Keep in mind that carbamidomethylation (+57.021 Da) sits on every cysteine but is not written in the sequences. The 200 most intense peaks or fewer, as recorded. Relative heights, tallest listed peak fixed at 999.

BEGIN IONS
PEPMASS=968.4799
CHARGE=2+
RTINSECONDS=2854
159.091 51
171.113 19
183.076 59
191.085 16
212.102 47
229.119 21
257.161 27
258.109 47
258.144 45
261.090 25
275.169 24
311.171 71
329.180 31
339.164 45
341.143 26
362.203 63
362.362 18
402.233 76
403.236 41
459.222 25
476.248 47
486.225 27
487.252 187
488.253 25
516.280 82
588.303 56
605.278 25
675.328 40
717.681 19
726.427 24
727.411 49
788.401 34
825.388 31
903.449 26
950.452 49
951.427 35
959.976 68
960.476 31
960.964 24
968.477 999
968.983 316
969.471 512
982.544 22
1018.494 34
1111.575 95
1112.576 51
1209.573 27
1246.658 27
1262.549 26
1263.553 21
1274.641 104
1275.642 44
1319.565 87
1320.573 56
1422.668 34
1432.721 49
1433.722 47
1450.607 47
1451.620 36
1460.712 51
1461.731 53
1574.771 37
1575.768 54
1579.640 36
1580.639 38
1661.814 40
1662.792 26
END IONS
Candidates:
#1 AVTELGRP[+15.9949]AAEYWNSQK, probability 70%
Identified fragments:
159.09	immonium W
171.11	b(2)
257.16	y(2)-H2O
258.14	y(2)-NH3
275.17	y(2)
362.20	y(3)
459.22	y(4)-NH3
476.25	y(4)
605.28	y(10)^2
727.41	b(7)
825.39	y(6)
959.98	prec-NH3^2
960.48	prec-NH3^2 iso1
968.48	prec^2
968.98	prec^2 iso1
982.54	b(10)
1111.58	b(11)
1112.58	b(11) iso1
1209.57	y(10)
1274.64	b(12)
1275.64	b(12) iso1
1422.67	y(12)
1432.72	a(13)
1433.72	a(13) iso1
1460.71	b(13)
1574.77	b(14)
1575.77	b(14) iso1
1661.81	b(15)

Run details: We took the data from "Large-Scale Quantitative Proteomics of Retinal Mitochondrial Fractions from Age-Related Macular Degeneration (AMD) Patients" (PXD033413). The analysed material came from Homo sapiens. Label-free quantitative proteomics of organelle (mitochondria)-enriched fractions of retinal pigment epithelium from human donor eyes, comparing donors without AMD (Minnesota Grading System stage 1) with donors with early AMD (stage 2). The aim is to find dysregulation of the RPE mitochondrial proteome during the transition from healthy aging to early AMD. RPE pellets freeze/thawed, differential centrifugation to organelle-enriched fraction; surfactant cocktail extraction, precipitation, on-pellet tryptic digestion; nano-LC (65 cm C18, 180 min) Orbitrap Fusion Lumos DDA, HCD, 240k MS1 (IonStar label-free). Sample conditions: material: retinal pigment epithelium, organelle-enriched fraction; clinical group: early AMD (Minnesota Grading System stage 2). Digestion enzyme: trypsin. Measured on Orbitrap Fusion Lumos.